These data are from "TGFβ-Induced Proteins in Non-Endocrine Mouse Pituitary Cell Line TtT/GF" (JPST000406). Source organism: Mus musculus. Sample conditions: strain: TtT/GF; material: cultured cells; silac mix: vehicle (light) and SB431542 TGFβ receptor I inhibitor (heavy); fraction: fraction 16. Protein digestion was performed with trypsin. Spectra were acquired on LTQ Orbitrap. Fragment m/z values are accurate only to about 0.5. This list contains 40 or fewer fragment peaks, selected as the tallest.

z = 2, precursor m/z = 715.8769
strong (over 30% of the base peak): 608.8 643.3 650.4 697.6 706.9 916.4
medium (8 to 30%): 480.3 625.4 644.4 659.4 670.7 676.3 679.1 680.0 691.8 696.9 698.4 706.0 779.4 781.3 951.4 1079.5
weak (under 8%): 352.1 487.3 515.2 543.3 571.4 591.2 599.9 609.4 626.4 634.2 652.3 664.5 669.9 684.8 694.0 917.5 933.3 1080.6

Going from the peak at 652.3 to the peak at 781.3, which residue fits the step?
Gap of 129.0 observed, consistent with residue mass 129.0 for glutamate (E).

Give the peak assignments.
706.9 → p-18(2+)
916.4 → y8
608.8 → y10(2+)
650.4 → y6
480.3 → y4
1079.5 → y9
951.4 → b8
779.4 → y7
659.4 → y11(2+)
781.3 → b6
933.3 → b8-18
352.1 → b3
917.5 → y8+i
515.2 → b4
634.2 → b5-18
1080.6 → y9+i
487.3 → a4
652.3 → b5

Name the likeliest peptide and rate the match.
LTHYHEGLPTTR(+6) (prob. 99%)

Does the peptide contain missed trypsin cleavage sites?
None were missed.

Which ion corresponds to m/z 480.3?
The signal at m/z 480.3 corresponds to y4, namely the last 4 residues (PTTR), charge 1+.

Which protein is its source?
Multifunctional procollagen lysine hydroxylase and glycosyltransferase LH3 (Plod3, Q9R0E1), residues 718 to 729.